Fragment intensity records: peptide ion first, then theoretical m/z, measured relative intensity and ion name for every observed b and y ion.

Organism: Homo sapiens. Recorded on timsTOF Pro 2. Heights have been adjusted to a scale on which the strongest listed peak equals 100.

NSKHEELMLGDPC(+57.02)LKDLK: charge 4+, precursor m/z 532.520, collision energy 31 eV
260.197;58 (y2)
363.164;68 (b6++)
375.224;61 (y3)
419.706;78 (b7++)
437.247;53 (y7++)
467.236;54 (b4)
485.227;53 (b8++)
494.760;77 (y8++)
503.319;8 (y4)
523.271;100 (y9++)
579.813;63 (y10++)
596.279;55 (b5)
616.403;72 (y5)
627.793;41 (b11++)
645.333;59 (y11++)
725.321;41 (b6)
776.433;37 (y6)
838.405;68 (b7)
873.486;41 (y7)
899.447;48 (y15++)
969.446;20 (b8)
1045.535;50 (y9)

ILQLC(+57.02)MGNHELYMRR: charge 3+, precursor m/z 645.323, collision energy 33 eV
313.166;22 (y4++)
355.234;20 (b3)
468.318;25 (b4)
502.758;23 (y7++)
559.780;15 (y8++)
588.291;16 (y9++)
625.324;18 (y4)
653.811;15 (y10++)
733.826;43 (y11++)
738.408;12 (y5)
790.368;47 (y12++)
802.375;16 (b13++)
854.397;100 (y13++)
867.451;8 (y6)
910.939;30 (y14++)

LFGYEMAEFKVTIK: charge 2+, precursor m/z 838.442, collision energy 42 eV
361.245;45 (y3)
460.313;81 (y4)
588.408;49 (y5)
610.287;100 (b5)
735.476;57 (y6)
864.519;72 (y7)
935.556;70 (y8)
1066.597;16 (y9)
1195.639;91 (y10)
1415.724;81 (y12)
1416.687;51 (b12)
1529.771;13 (b13)

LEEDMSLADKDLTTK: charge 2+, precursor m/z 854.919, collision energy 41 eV
243.134;40 (b2)
248.160;86 (y2)
349.208;78 (y3)
462.292;45 (y4)
487.203;40 (b4)
577.319;53 (y5)
618.244;47 (b5)
705.276;90 (b6)
705.414;100 (y6)
818.360;57 (b7)
820.441;35 (y7)
891.478;37 (y8)
1004.424;22 (b9)
1004.562;75 (y9)
1091.594;67 (y10)
1222.635;17 (y11)
1247.546;58 (b11)
1337.662;27 (y12)
1461.678;57 (b13)
1466.704;24 (y13)
1562.725;79 (b14)

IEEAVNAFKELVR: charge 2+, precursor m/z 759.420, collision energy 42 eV
243.134;33 (b2)
274.187;20 (y2)
372.177;54 (b3)
443.214;87 (b4)
516.314;68 (y4)
644.409;74 (y5)
727.362;37 (b7)
791.477;56 (y6)
862.515;100 (y7)
976.557;57 (y8)
1075.626;75 (y9)
1131.568;37 (b10)
1146.663;17 (y10)
1275.706;27 (y11)
1404.748;22 (y12)

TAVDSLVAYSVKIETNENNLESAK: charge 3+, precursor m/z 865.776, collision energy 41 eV
387.187;84 (b4)
434.225;70 (y4)
474.219;34 (b5)
587.304;47 (b6)
624.789;47 (y11++)
661.352;20 (y6)
686.372;30 (b7)
757.409;46 (b8)
775.394;77 (y7)
794.912;55 (y14++)
838.428;39 (y15++)
904.437;37 (y8)
910.967;59 (b17++)
919.960;75 (y16++)
920.472;60 (b9)
955.479;70 (y17++)
1005.013;100 (y18++)
1007.504;46 (b10)
1018.480;23 (y9)
1061.555;50 (y19++)
1105.071;29 (y20++)
1106.573;52 (b11)
1119.528;30 (y10)
1162.584;55 (y21++)
1212.119;51 (y22++)
1234.668;34 (b12)
1247.637;20 (y23++)
1248.570;36 (y11)
1361.654;29 (y12)

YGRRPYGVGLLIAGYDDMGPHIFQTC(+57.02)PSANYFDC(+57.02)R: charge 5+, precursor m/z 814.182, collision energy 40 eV
335.150;49 (y2)
450.177;50 (y3)
560.307;75 (b10++)
565.240;47 (y9++)
597.245;90 (y4)
616.849;49 (b11++)
645.255;51 (y10++)
673.391;100 (b12++)
708.909;31 (b13++)
737.420;88 (b14++)
760.308;34 (y5)
818.952;95 (b15++)
850.432;74 (b7)
874.351;67 (y6)
876.465;82 (b16++)
933.979;93 (b17++)
945.388;31 (y7)
949.500;46 (b8)
999.499;70 (b18++)
1032.420;57 (y8)
1035.451;37 (y17++)
1129.473;81 (y9)
1145.065;54 (b21++)
1158.485;37 (y19++)
1201.607;43 (b22++)
1215.999;61 (y20++)
1275.142;48 (b23++)
1289.504;31 (y10)
1389.695;67 (b25++)
1418.102;49 (y24++)

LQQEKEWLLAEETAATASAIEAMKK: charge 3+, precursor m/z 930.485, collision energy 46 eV
242.150;59 (b2)
275.208;71 (y2)
360.210;44 (y6++)
406.248;53 (y3)
439.244;70 (y8++)
471.738;52 (b7++)
499.251;44 (b4)
528.280;65 (b8++)
560.805;63 (y11++)
584.822;31 (b9++)
596.324;80 (y12++)
606.328;17 (y5)
620.340;92 (b10++)
684.862;82 (b11++)
719.412;7 (y6)
749.383;40 (b12++)
756.389;35 (b6)
775.890;47 (y15++)
790.449;49 (y7)
799.907;76 (b13++)
867.951;85 (y17++)
870.944;63 (b15++)
877.481;34 (y8)
924.493;68 (y18++)
942.468;70 (b7)
948.518;49 (y9)
1017.532;8 (y19++)
1049.566;78 (y10)
1055.552;37 (b8)
1120.603;100 (y11)
1168.636;62 (b9)
1191.640;96 (y12)
1239.673;63 (b10)
1274.652;62 (y23++)
1292.688;80 (y13)
1368.716;31 (b11)
1497.758;32 (b12)

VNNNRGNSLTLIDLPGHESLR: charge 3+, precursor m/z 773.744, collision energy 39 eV
375.235;39 (y3)
398.209;66 (y7++)
454.751;61 (y8++)
504.278;39 (y4)
512.265;8 (y9++)
535.771;100 (b10++)
568.807;42 (y10++)
592.313;26 (b11++)
625.349;63 (y11++)
641.337;54 (y5)
648.855;36 (b12++)
655.327;39 (b6)
698.358;59 (y6)
706.368;41 (b13++)
762.910;49 (b14++)
769.370;30 (b7)
775.930;51 (y14++)
795.411;81 (y7)
856.402;55 (b8)
861.463;24 (y16++)
908.477;31 (b17++)
908.495;84 (y8)
969.486;34 (b9)
972.998;38 (b18++)
1016.514;40 (b19++)
1023.522;74 (y9)
1053.556;46 (y19++)
1070.534;36 (b10)
1136.606;45 (y10)
1183.618;38 (b11)
1249.690;41 (y11)
1296.702;26 (b12)
1350.738;14 (y12)
1411.729;18 (b13)